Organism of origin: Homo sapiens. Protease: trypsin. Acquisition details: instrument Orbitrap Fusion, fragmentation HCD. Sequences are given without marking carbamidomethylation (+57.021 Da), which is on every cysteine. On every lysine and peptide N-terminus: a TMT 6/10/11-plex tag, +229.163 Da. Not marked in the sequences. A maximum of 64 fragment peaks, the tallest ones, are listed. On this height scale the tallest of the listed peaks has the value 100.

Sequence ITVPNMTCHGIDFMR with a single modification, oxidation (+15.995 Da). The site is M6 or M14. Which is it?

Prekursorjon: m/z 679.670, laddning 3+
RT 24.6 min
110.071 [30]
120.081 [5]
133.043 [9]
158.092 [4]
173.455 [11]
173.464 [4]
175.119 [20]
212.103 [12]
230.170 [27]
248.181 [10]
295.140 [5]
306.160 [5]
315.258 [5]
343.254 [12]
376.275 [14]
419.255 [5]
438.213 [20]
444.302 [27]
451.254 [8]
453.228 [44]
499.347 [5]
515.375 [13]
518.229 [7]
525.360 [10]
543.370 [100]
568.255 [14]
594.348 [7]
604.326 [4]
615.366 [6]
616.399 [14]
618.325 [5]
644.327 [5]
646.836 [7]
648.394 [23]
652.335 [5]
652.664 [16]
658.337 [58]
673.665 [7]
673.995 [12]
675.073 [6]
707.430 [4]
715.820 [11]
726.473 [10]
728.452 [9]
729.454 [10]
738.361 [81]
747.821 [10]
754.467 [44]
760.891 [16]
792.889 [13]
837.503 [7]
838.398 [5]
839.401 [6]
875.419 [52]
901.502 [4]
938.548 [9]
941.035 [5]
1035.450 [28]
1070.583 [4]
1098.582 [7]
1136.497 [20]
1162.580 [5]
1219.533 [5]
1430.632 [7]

The ions y3 at 453.228, y6 at 738.361 and y7 at 875.419 fit M6 and not M14. The residue carrying it is M6: ITVPNM(ox)TCHGIDFMR.

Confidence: 99%
Identified fragments:
110.071 → imm(H)
120.081 → imm(F)
133.043 → imm(C(cam))
158.092 → y1-NH3
175.119 → y1
212.103 → internal PN
230.170 → intact tag
306.160 → y2
315.258 → a1
343.254 → b1
438.213 → y7^2
444.302 → b2
453.228 → y3
515.375 → a3
518.229 → y8^2
525.360 → b3-H2O
543.370 → b3
568.255 → y4
658.337 → p-CH4SO^3
673.665 → p-H2O^3
673.995 → p-NH3^3
715.820 → y12-CH4SO^2
726.473 → a5
738.361 → y6
747.821 → y12^2
754.467 → b5
792.889 → b12^2
837.503 → b6-CH4SO
875.419 → y7
901.502 → b6
938.548 → b7-CH4SO
1035.450 → y8
1098.582 → b8-CH4SO
1136.497 → y9
1162.580 → b8
1219.533 → y10-CH4SO
1430.632 → y12-CH4SO